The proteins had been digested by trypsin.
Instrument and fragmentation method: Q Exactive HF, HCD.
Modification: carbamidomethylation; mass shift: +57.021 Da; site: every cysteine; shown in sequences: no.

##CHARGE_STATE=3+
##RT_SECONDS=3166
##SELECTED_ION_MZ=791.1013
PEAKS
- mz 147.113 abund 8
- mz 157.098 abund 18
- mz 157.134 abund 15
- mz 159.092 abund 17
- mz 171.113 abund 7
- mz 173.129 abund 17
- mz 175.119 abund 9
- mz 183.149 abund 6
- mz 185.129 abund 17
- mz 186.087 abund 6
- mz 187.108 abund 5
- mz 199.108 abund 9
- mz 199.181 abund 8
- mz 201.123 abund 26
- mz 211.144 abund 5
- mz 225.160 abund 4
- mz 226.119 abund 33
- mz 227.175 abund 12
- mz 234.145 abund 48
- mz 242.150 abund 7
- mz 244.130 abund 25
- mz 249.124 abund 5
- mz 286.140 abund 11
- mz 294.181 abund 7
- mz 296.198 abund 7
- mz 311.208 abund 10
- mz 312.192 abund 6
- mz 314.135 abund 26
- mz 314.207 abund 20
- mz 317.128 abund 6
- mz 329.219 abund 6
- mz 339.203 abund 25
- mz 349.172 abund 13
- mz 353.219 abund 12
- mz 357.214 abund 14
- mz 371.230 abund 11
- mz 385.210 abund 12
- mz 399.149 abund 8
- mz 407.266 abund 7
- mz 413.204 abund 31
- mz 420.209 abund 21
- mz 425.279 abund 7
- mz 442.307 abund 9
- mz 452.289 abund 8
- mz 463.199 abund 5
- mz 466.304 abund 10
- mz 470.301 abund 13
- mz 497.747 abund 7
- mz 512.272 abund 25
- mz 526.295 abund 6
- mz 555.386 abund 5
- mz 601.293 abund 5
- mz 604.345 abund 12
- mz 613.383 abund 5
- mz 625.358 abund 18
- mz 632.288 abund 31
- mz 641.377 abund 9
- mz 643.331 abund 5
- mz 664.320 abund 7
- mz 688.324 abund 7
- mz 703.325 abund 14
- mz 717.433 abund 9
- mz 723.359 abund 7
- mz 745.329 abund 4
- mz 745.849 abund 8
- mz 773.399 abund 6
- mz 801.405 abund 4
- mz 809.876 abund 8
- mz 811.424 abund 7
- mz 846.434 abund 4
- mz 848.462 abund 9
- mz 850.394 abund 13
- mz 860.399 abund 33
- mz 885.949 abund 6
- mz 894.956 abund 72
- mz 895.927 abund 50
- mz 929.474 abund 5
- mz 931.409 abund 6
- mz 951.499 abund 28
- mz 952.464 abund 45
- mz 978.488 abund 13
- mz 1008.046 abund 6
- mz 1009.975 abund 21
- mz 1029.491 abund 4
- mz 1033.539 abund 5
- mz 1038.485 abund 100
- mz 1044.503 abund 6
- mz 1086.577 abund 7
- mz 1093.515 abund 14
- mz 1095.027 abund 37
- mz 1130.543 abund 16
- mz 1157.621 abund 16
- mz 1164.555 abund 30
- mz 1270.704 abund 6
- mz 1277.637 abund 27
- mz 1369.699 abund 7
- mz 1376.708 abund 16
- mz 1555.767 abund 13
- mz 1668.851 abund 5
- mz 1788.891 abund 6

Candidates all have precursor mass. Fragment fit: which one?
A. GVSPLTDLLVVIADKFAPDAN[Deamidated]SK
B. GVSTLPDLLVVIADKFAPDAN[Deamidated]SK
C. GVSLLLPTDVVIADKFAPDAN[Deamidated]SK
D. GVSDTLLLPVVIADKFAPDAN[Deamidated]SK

Candidate C. Tally of matched b and y ions: 15 for A, 15 for B, 21 for C and 15 for D.

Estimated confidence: 0.99
Labelled peaks:
147.113 → y1
234.145 → y2
349.172 → y3
420.209 → y4
632.288 → y6
703.325 → y7
850.394 → y8
978.488 → y9
1093.515 → y10
1164.555 → y11
1277.637 → y12
1376.708 → y13
846.434 → y16++
1788.891 → y17
894.956 → y17++
951.499 → y18++
1008.046 → y19++
157.098 → b2
244.130 → b3
357.214 → b4
470.301 → b5
885.949 → y17-H2O++
226.119 → b3-H2O
339.203 → b4-H2O
452.289 → b5-H2O
329.219 → a4
294.181 → LPT-H2O internal
296.198 → SLL-H2O internal
312.192 → LPT internal
314.135 → PTD internal
314.207 → SLL internal
399.149 → PDAN[Deamidated] internal
413.204 → PTDV internal
425.279 → LLPT internal
512.272 → PTDVV internal
625.358 → PTDVVI internal